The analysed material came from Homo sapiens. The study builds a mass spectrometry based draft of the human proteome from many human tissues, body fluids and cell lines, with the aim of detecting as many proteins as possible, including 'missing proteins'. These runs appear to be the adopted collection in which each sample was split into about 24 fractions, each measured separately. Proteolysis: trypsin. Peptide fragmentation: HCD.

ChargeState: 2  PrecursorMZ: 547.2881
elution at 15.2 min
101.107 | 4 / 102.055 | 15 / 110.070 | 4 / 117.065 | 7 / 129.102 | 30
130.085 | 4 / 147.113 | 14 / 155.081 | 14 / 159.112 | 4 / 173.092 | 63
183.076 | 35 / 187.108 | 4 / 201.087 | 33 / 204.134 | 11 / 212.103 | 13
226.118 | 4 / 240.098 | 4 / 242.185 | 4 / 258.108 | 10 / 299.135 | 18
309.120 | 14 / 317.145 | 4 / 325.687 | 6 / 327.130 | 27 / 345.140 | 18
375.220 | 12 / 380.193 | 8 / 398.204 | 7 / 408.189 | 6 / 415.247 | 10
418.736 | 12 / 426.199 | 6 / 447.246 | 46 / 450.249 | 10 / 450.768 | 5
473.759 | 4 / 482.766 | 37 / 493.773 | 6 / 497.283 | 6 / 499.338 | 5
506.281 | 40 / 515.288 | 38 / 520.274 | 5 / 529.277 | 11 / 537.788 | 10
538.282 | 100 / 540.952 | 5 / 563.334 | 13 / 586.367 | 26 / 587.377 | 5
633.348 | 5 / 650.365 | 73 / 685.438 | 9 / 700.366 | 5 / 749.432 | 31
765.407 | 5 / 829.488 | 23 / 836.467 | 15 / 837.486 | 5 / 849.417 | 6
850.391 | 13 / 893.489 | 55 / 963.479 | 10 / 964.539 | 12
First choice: EAGSVSLRM(ox)K, 0.99
Chemical formula: C44H80N14O16S
Calculated mass: 1092.5597 Da
Mass error: +1.7 ppm
Intensity explained: 76%
Protein match: Spectrin alpha chain, non-erythrocytic 1 (SPTAN1, Q13813)
Position in protein: 1058-1067
Observed mass: 1092.562 Da
Order not shown by the fragments: R8-M9
Fragment matches:
ion	m/z
y1	147.113
y3	450.249
y4	563.334
y5	650.365
y5++	325.687
y6	749.432
y6++	375.220
y7	836.467
y7++	418.736
y8	893.489
y8++	447.246
y9++	482.766
b2	201.087
b3	258.108
b4	345.140
y1-H2O	129.102
y1-NH3	130.085
y4-CH4SO	499.338
y5-CH4SO	586.367
y6-CH4SO	685.438
y8-CH4SO	829.488
y8-CH4SO++	415.247
y9-CH4SO++	450.768
y9-H2O++	473.759
b2-H2O	183.076
b3-H2O	240.098
b4-H2O	327.130
b5-H2O	426.199
a1	102.055
a2	173.092
a4	317.145
p-CH4SO++	515.288
p-H2O++	538.282
internal SV-CO	159.112
internal SV	187.108
imm(K)	101.107